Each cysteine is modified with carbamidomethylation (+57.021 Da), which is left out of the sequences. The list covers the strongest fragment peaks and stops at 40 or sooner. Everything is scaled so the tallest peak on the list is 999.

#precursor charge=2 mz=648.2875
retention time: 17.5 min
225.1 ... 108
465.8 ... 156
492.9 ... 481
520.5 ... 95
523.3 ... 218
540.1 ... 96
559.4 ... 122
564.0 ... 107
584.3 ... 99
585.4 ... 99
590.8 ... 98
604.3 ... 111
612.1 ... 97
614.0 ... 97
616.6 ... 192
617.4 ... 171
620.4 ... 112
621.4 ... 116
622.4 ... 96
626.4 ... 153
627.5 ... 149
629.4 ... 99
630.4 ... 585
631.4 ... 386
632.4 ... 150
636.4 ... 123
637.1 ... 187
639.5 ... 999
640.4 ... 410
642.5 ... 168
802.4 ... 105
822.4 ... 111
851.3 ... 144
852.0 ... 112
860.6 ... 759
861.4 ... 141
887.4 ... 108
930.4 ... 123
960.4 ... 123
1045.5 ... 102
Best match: SYDGAQDQFHK - 0.99
Chemical formula: C56H78N16O20
Monoisotopic mass: 1294.5578 Da
Error: +2.0 ppm
Matched intensity: 24%
Bonds covered: 4 of 10
Precursor neutral mass: 1294.560 Da
Order not shown by the fragments: S1-Y2, G4-A5, Q6-D7, Q8-K11
Annotated peaks: 639.5 -> precursor-H2O++ | 523.3 -> y_9++ | 465.8 -> y_8++ | 930.4 -> y_8 | 559.4 -> y_4 | 604.3 -> b_6-H2O | 802.4 -> y_6 | 1045.5 -> y_9

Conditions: Experimental condition: run type: standard; material: synthetic tryptic peptide pool. Fragmentation was carried out by CID, with Orbitrap Fusion ETD as the instrument. Fragment tolerance: 0.5 m/z. The sample consists of synthetic peptides.